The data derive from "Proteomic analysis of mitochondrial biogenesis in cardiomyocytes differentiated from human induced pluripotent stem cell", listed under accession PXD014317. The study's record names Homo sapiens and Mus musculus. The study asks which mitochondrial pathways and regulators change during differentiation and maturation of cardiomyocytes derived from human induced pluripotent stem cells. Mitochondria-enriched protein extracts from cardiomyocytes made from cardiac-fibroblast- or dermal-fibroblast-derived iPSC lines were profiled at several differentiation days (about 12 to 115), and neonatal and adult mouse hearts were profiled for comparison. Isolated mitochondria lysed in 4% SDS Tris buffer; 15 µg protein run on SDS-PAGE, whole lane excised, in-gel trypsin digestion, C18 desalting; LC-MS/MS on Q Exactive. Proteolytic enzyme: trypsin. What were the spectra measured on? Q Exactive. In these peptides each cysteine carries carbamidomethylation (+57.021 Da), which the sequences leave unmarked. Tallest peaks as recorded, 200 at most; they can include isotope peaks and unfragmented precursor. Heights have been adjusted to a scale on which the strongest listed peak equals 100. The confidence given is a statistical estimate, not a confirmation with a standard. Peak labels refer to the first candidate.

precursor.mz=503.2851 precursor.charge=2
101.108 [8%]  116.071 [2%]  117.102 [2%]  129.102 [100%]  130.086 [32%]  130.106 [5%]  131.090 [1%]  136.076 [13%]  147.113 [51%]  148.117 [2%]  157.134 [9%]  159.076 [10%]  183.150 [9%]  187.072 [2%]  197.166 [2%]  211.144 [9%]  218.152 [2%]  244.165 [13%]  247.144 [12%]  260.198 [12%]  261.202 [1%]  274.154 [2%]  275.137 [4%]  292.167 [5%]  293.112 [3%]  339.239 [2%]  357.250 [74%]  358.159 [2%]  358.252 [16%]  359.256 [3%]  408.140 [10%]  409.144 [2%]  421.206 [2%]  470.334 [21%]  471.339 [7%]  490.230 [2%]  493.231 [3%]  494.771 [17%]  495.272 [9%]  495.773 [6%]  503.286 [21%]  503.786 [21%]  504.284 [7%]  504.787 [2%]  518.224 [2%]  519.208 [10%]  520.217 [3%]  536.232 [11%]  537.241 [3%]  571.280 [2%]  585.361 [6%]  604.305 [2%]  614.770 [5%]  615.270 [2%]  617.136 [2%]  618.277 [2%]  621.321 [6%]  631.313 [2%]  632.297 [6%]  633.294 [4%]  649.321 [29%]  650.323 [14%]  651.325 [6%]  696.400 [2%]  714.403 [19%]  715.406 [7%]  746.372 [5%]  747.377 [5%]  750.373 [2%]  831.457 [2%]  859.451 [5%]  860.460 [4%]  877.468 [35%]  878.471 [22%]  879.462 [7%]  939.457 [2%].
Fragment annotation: 101.11: a1 | 129.10: y1-H2O | 130.09: y1-NH3 | 130.11: y1-H2O isotope | 131.09: y1-NH3 isotope | 136.08: immonium Y | 147.11: y1 | 148.12: y1 isotope | 183.15: internal-IP-CO | 211.14: internal-IP | 260.20: y2 | 261.20: y2 isotope | 274.15: b2-H2O | 275.14: b2-NH3 | 292.17: b2 | 339.24: y3-H2O | 357.25: y3 | 358.16: internal-DEI | 358.25: y3 isotope | 359.26: y3 2nd isotope | 408.14: internal-YDE | 409.14: internal-YDE isotope | 470.33: y4 | 471.34: y4 isotope | 494.77: precursor-NH3 2+ | 495.27: precursor-NH3 2+ isotope | 495.77: precursor-NH3 2+ 2nd isotope | 503.29: precursor 2+ | 503.79: precursor 2+ isotope | 504.28: precursor 2+ 2nd isotope | 504.79: precursor 2+ 3rd isotope | 518.22: b4-H2O | 519.21: b4-NH3 | 536.23: b4 | 537.24: b4 isotope | 621.32: a5 | 631.31: b5-H2O | 632.30: b5-NH3 | 633.29: b5-NH3 isotope | 649.32: b5 | 650.32: b5 isotope | 651.33: b5 2nd isotope | 696.40: y6-H2O | 714.40: y6 | 715.41: y6 isotope | 746.37: b6 | 831.46: a7 | 859.45: b7 | 860.46: b7 isotope | 877.47: y7 | 878.47: y7 isotope
Likeliest peptide: KYDEIPLK (65%); alternatively KYDEPILK (10%)
Precursor neutral mass: 1004.556 Da